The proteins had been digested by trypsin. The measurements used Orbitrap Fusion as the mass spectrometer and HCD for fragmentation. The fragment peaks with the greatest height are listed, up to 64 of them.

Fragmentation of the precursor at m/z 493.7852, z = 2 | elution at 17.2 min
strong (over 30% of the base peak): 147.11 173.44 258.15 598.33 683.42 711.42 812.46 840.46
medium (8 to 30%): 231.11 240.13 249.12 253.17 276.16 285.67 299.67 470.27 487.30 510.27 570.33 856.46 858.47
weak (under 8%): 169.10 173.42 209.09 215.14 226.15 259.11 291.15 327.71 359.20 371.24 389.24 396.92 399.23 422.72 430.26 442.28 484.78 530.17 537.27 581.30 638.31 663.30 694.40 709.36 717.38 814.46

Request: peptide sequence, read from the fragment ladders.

Neutral mass 985.556 Da (precursor m/z 493.7852, 2+).

y series, C-terminal end first, starting from the mass of water plus a proton (19.018):
y1 147.11: +128.09 = K
y2 276.16: +129.05 = E
y3 389.24: +113.08 = L/I
y? 717.38: +328.14 = unidentified residues
Gap from the last y ion to MH+: 269.18 = a gap (could be L/I + R, in either order)

b series, read from the N-terminus, beginning at a proton (1.007):
b? 399.23: +398.22 = unidentified residues
b? 470.27: +71.04 = A
b? 598.33: +128.06 = Q
b? 711.42: +113.09 = L/I
b? 840.46: +129.04 = E
How far from the last b ion to MH+ minus water? 128.09 = K

Between the cleavages of b 399.23 and y 717.38, by the precursor mass: 129.04 = E

So far the sequence reads [gap 269.18]EAQLEK, with masses in place of the unread parts. L = Leu or Ile.

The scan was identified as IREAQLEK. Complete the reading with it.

269.18 = IR (calculated 269.185)
The peptide's calculated mass is 985.556 Da.

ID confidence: confident
Ion assignments:
m/z 598.33: b5
m/z 683.42: a6
m/z 147.11: y1
m/z 840.46: b7
m/z 711.42: b6
m/z 812.46: a7
m/z 258.15: y2-H2O
m/z 470.27: b4
m/z 299.67: b5++
m/z 276.16: y2
m/z 570.33: y5-H2O
m/z 253.17: b2-NH3
m/z 285.67: y5-H2O++
m/z 856.46: y7-NH3
m/z 389.24: y3
m/z 717.38: y6
m/z 291.15: b5-NH3++
m/z 399.23: b3
m/z 442.28: a4
m/z 484.78: precursor-H2O++
m/z 694.40: b6-NH3
m/z 581.30: b5-NH3
m/z 371.24: a3